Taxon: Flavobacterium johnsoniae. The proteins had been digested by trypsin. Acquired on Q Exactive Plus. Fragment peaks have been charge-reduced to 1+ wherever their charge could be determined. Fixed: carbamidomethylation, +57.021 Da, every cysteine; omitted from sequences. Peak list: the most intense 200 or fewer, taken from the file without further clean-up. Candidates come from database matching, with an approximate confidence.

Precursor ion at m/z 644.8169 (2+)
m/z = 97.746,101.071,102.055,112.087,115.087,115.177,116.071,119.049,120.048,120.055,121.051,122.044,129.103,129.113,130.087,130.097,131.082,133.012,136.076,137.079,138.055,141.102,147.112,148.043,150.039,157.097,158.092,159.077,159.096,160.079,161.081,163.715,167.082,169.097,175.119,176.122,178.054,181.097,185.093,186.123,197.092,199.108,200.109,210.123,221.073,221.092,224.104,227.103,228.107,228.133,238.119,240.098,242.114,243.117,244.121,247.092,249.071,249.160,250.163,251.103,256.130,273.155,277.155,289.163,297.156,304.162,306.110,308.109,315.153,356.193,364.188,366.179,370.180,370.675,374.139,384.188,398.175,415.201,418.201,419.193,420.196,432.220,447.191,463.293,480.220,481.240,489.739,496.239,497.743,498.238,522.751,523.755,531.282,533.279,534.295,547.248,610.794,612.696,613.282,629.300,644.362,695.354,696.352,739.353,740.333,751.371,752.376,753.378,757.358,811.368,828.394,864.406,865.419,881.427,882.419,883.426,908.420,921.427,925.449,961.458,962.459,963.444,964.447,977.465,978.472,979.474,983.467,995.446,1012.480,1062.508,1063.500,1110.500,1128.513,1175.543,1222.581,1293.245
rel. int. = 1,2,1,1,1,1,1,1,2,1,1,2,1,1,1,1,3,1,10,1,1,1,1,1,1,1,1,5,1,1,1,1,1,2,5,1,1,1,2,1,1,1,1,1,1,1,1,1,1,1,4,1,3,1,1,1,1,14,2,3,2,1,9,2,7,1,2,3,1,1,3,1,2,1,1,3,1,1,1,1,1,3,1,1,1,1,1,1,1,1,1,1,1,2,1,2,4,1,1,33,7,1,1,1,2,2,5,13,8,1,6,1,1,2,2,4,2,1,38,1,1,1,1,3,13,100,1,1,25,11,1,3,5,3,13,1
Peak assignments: 175.119 y1 +R, 289.163 y2 +N, 418.201 y3 +E, 629.300 y5 +PN, 315.153 y5(2+), 757.358 y6 +Q, 828.394 y7 +A, 925.449 y8 +P, 1012.480 y9 +S, 1175.543 y10 +Y, 277.155 b2 +IY, 364.188 b3 +S, 158.092 y1-NH3, 739.353 y6-H2O, 740.333 y6-NH3, 370.180 y6-H2O(2+), 811.368 y7-NH3, 908.420 y8-NH3, 995.446 y9-NH3, 497.743 y9-H2O(2+), 249.160 a2, 238.119 int. SPA-H2O, 256.130 int. SPA, 297.156 int. PAQ, 384.188 int. SPAQ, 419.193 int. YSPA, 101.071 Q immonium, 102.055 E immonium, 112.087 R-NH3 immonium, 129.113 R immonium, 136.076 Y immonium, 137.079 Y immonium M+1, 176.122 y1 M+1, 250.163 a2 M+1
Proposed peptide: IYSPAQPNENR
P(correct): 99%
Modified residues: none | Calculated monoisotopic mass: 1287.6208 Da | Explained intensity: 42% | Cleavages seen: 9 of 10 | Order not fixed by the main ion series: P7-N8